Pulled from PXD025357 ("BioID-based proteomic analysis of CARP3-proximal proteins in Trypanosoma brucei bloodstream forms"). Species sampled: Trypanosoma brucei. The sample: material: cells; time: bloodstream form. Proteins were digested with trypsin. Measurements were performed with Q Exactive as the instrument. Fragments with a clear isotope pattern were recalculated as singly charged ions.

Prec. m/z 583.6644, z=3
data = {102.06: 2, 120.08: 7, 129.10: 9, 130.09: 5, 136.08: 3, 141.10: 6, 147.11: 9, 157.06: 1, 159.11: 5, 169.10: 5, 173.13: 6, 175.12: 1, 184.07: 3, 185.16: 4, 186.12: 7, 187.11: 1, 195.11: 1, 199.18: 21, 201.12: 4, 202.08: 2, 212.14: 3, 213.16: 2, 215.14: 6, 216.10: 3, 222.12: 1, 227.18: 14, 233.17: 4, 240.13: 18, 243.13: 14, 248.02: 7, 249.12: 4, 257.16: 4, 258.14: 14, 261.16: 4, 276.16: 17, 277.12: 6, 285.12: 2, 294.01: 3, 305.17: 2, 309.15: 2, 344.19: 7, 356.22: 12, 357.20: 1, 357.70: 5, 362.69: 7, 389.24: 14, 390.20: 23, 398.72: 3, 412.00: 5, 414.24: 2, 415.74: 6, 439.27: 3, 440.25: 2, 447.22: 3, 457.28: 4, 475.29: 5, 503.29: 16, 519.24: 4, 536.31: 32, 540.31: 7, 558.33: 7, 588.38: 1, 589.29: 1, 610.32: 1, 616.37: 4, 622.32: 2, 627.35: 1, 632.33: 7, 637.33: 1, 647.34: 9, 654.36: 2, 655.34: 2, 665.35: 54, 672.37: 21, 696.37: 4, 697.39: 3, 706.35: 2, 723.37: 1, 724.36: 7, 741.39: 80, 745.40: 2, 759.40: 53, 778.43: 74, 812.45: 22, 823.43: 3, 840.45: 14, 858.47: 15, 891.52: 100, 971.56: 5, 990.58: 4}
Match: AK[+57.0215]SLTNSVLIEFLEK [toss-up, 55%] or [+57.0215]-AKSLTNSVLIEFLEK [long shot, 15%]
The peaks do not settle the modification site.
Fragment matches for the leading candidate: {"147.11": "y1+", "276.16": "y2+", "389.24": "y3+", "536.31": "y4+", "665.35": "y5+", "778.43": "y6+", "891.52": "y7+", "990.58": "y8+", "257.16": "b2+", "344.19": "b3+", "457.28": "b4+", "558.33": "b5+", "672.37": "b6+", "759.40": "b7+", "858.47": "b8+", "971.56": "b9+", "129.10": "y1-H2O+", "130.09": "y1-NH3+", "258.14": "y2-H2O+", "647.34": "y5-H2O+", "240.13": "b2-NH3+", "439.27": "b4-H2O+", "440.25": "b4-NH3+", "540.31": "b5-H2O+", "654.36": "b6-H2O+", "655.34": "b6-NH3+", "741.39": "b7-H2O+", "840.45": "b8-H2O+", "159.11": "int(SV-CO)", "169.10": "int(SV-H2O)", "173.13": "int(SL-CO)", "184.07": "int(NS-H2O)", "185.16": "int(VL-CO)", "187.11": "int(SV)", "199.18": "int(LI-CO)", "201.12": "int(SL)", "202.08": "int(NS)", "213.16": "int(VL)", "215.14": "int(LT)", "216.10": "int(TN)", "227.18": "int(LI)", "233.17": "int(FL-CO)", "243.13": "int(IE)", "249.12": "int(EF-CO)", "261.16": "int(FL)", "277.12": "int(EF)", "356.22": "int(LIE)", "390.20": "int(IEF)", "414.24": "int(NSVL)", "519.24": "int(EFLE)", "102.06": "immonium E", "120.08": "immonium F"}